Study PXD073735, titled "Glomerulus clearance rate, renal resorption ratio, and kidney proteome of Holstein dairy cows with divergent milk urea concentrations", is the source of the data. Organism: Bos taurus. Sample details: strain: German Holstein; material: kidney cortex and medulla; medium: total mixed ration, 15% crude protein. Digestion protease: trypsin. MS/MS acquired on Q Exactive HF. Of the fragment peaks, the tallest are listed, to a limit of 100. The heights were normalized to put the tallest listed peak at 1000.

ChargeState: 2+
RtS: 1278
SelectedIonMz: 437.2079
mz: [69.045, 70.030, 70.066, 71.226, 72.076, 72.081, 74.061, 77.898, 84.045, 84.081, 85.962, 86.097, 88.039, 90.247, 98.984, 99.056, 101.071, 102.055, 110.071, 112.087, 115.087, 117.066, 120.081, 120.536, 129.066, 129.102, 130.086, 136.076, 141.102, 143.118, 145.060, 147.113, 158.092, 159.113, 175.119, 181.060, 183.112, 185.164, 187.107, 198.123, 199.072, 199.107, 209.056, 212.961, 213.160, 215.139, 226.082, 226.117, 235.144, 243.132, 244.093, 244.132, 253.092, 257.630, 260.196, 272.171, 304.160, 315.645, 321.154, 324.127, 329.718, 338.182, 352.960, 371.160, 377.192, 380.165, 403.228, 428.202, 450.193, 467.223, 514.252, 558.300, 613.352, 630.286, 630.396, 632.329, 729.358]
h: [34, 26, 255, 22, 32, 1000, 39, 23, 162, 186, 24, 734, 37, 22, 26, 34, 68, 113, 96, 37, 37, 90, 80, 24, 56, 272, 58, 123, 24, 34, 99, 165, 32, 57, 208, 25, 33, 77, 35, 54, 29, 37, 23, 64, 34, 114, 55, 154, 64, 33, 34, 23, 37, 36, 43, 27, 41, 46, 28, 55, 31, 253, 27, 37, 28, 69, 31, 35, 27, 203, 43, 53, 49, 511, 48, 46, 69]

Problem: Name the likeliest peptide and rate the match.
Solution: GSVYEYR
Certainty: firm, 99%
Other contenders: n/a

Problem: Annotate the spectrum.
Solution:
m/z 175.119: y1
m/z 338.182: y2
m/z 467.223: y3
m/z 630.286: y4
m/z 315.645: y4^2
m/z 729.358: y5
m/z 145.060: b2
m/z 244.132: b3
m/z 158.092: y1-NH3
m/z 321.154: y2-NH3
m/z 450.193: y3-NH3
m/z 226.117: b3-H2O
m/z 117.066: a2
m/z 428.202: prec-H2O^2
m/z 159.113: internal-SV-CO
m/z 187.107: internal-SV
m/z 72.081: Imm-V
m/z 84.045: Imm-E-H2O
m/z 102.055: Imm-E
m/z 112.087: Imm-R-NH3
m/z 136.076: Imm-Y